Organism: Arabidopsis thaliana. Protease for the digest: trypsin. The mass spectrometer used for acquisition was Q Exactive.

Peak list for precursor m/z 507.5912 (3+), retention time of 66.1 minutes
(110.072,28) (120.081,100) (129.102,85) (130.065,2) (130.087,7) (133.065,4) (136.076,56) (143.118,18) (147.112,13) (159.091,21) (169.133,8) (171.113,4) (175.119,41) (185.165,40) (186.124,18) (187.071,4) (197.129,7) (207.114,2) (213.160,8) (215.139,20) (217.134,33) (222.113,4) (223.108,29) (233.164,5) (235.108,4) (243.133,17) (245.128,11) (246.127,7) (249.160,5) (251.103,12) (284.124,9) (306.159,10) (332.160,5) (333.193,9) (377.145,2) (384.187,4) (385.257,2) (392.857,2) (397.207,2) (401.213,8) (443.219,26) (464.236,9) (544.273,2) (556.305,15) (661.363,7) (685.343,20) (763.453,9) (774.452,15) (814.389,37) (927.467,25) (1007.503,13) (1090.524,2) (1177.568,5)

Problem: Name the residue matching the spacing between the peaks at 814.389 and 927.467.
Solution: A gap of 113.078 fits leucine or isoleucine (L/I), residue mass 113.084.

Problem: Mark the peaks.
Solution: 175.119 y1 | 306.159 y2 | 443.219 y3 | 222.113 y3++ | 556.305 y4 | 685.343 y5 | 814.389 y6 | 927.467 y7 | 464.236 y7++ | 1090.524 y8 | 1177.568 y9 | 197.129 b2 | 169.133 a2 | 207.114 int FS-CO | 215.139 int LE-CO | 217.134 int PF-CO | 223.108 int SY-CO | 235.108 int FS | 243.133 int LE | 245.128 int PF | 251.103 int SY | 332.160 int PFS | 110.072 imm H | 120.081 imm F | 136.076 imm Y

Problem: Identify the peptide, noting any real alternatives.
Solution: VPFSYLEEIHMR (very strong, 99%)

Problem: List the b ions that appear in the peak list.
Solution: b2.

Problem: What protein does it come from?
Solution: Vesicle-associated membrane protein 714 (VAMP714, Q9FMR5), residues 76 to 87 (not unique: other genes encoding it, 1).